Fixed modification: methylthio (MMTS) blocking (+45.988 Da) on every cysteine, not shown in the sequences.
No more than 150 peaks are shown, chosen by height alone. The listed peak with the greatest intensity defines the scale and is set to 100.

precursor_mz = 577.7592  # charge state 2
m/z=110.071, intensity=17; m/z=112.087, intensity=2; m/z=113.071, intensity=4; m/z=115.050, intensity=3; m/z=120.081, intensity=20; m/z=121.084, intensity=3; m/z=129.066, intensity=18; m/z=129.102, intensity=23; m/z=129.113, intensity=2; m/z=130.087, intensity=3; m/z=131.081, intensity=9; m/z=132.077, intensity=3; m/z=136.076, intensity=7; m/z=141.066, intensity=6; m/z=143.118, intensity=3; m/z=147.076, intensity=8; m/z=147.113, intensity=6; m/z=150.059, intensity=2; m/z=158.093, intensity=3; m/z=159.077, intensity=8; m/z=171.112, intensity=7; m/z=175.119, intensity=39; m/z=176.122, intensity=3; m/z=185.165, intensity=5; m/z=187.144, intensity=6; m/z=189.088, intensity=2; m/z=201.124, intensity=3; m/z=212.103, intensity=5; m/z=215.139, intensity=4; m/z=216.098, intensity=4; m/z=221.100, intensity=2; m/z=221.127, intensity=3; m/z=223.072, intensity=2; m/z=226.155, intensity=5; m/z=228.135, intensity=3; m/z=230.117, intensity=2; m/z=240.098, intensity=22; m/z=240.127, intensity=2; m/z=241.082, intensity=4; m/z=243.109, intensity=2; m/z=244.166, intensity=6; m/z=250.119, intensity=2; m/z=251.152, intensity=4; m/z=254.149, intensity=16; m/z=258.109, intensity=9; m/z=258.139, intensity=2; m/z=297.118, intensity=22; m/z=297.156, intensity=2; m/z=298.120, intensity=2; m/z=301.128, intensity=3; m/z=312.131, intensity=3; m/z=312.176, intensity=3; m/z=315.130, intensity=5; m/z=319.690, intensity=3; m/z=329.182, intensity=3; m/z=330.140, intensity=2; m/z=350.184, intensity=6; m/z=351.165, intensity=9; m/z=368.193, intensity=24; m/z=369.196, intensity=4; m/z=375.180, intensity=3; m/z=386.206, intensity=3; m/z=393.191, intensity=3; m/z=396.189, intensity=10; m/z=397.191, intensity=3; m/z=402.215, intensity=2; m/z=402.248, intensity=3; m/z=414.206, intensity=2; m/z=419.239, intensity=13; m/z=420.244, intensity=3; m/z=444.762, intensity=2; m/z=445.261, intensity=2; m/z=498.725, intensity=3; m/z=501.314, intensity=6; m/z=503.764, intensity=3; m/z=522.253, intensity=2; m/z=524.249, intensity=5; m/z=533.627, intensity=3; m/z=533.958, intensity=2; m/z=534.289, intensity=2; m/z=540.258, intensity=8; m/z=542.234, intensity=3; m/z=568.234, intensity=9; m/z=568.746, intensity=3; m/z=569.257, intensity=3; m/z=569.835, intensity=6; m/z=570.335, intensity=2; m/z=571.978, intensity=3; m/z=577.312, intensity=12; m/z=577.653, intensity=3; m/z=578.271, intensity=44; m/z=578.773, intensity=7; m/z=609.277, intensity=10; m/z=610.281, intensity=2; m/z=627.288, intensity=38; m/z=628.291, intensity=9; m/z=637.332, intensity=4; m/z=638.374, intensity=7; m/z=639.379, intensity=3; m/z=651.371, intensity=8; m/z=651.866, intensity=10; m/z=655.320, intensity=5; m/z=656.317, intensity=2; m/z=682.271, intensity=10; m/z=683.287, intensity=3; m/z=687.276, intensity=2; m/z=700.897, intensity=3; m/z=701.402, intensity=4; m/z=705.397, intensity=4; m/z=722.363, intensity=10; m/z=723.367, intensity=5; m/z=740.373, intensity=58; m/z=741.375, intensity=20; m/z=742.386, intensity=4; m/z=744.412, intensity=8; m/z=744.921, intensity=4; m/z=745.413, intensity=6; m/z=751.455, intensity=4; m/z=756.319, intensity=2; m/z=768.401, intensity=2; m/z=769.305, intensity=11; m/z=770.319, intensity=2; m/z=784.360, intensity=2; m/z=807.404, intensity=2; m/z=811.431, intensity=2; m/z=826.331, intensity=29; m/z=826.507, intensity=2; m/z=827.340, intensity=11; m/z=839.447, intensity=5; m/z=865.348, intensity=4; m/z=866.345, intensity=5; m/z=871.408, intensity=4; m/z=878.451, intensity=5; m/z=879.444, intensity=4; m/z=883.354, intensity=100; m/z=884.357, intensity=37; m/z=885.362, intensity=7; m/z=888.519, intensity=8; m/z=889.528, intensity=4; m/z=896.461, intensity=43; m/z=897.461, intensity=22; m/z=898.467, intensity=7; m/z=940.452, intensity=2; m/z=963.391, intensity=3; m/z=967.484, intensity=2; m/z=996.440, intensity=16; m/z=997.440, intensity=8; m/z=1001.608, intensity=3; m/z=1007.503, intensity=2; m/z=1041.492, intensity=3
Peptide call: GTLGGSNCPFR 99%
Formula: C47H75N15O15S2 | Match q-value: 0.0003 | Source protein: Heme oxygenase 2 (Hmox2, P23711) | Organism: Rattus norvegicus | Neutral mass: 1153.504 Da | Order taken from the database: G1-T2, P9-F10
Annotation: 112.087 (immonium R-NH3), 120.081 (immonium F), 121.084 (immonium F M+1), 129.113 (immonium R), 131.081 (a2), 141.066 (b2-H2O), 158.093 (y1-NH3), 159.077 (b2), 175.119 (y1), 176.122 (y1 M+1), 228.135 (int. LGG), 244.166 (a3), 254.149 (b3-H2O), 329.182 (b4), 368.193 (b5-H2O), 369.196 (b5-H2O M+1), 386.206 (b5), 402.215 (y3-NH3), 419.239 (y3), 420.244 (y3 M+1), 498.725 (y9++), 568.234 (y4), 568.746 (parent-H2O++), 569.257 (b7-H2O), 682.271 (y5), 769.305 (y6), 826.331 (y7), 827.340 (y7 M+1), 865.348 (y8-H2O), 866.345 (y8-H2O M+1), 883.354 (y8), 884.357 (y8 M+1), 885.362 (y8 M+2), 996.440 (y9), 997.440 (y9 M+1)

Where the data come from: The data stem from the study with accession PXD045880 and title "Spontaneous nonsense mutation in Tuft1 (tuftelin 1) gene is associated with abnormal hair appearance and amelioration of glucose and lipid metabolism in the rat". The origin of the sample is Rattus norvegicus. Sample details: strain: BXH6 recombinant inbred; material: liver; genotype: wild type. Cleavage enzyme: trypsin. The mass spectrometer used was Orbitrap Exploris 480, with HCD as the fragmentation method.